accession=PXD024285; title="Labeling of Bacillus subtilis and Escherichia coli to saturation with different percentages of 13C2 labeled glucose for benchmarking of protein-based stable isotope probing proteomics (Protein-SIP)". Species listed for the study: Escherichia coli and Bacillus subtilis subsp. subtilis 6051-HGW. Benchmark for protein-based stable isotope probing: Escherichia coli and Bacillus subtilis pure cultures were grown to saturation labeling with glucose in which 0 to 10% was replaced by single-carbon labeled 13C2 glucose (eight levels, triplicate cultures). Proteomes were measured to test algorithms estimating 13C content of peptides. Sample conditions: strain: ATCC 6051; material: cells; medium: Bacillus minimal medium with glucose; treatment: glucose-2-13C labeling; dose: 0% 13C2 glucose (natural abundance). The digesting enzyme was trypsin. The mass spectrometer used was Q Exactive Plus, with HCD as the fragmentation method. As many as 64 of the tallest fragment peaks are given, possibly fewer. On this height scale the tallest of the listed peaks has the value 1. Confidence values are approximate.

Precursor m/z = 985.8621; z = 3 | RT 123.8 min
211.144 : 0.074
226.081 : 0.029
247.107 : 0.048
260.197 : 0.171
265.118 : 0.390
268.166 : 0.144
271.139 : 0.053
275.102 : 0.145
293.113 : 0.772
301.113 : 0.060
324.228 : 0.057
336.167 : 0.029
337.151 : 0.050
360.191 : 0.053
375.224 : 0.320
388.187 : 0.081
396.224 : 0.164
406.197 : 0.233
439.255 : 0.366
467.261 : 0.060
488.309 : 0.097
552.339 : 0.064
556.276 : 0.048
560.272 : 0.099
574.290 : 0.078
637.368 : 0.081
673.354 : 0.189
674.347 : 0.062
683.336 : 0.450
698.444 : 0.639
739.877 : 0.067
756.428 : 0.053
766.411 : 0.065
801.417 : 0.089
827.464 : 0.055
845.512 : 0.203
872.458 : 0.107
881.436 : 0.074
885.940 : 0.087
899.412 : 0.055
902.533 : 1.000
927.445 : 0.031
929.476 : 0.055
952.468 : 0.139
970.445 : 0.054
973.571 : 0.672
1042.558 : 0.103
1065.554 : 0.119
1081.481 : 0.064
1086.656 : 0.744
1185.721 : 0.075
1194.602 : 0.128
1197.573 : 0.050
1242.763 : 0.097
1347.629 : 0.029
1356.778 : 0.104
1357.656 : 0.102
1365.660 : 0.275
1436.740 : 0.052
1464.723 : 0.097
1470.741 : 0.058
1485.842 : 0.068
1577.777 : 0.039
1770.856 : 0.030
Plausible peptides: {"EYIPAVQAGLEDALENGVLAGFPLIDIK": "99%"}
Modified residues: none | Precursor mass error: +0.1 ppm | Share of listed intensity explained: 75% | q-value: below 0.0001 | Source protein: Elongation factor G (fusA, P80868) | Location: 535-562 | Measured neutral mass: 2954.564 Da | Residues whose order the peaks leave open: E1-Y2, P4-A5, E11-A13, N16-G17, P23-L24, I27-K28
Explained peaks:
mz,ion
902.53,y8+
293.11,b2+
1086.66,y10+
973.57,y9+
698.44,y6+
265.12,a2+
439.26,int. PLID
375.22,y3+
406.20,b3+
845.51,y7+
673.35,b6+
260.20,y2+
396.22,int. PAVQ
275.10,b2-H2O+
268.17,int. PAV
872.46,b8+
1356.78,y13+
1042.56,b10+
1357.66,b13+
488.31,y4+
801.42,b7+
388.19,b3-H2O+
574.29,b5+
1185.72,y11+
211.14,int. IP
1485.84,y14+
552.34,int. PLIDI
301.11,int. ENG
467.26,int. PAVQA
1470.74,b14+
324.23,int. PLI
929.48,b9+
271.14,int. NGV
556.28,b5-H2O+
1770.86,b17+